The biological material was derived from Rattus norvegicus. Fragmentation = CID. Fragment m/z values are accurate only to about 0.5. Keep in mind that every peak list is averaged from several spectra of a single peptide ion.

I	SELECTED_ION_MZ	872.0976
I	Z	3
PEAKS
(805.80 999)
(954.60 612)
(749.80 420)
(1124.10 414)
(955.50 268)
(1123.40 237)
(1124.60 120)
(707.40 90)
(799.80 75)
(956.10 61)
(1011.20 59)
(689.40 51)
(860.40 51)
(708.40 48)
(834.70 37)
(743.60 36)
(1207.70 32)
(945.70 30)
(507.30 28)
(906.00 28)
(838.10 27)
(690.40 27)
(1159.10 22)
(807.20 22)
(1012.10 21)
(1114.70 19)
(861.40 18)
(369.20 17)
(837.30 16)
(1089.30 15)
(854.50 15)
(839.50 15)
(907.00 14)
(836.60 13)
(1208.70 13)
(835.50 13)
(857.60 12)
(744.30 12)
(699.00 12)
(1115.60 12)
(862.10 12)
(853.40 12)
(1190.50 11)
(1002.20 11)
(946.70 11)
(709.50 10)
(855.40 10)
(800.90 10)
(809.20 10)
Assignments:
y16 2+	906.00
y17 2+ +P	954.60
y18 2+ +L	1011.20
y20 2+ +PQ	1123.40
y20 3+	749.80
y21 2+ +A	1159.10
y22 2+ +P	1207.70
y22 3+	805.80
y23 3+ +S	834.70
b7	707.40
b16 2+	807.20
b7-H2O	689.40
b7 iso1	708.40
Putative peptide: LSPAPQLPPPSDSHTSYYSESVVR (near certain, 99%)
Order taken from the database: P5-Q6, P9-S16, Y17-R24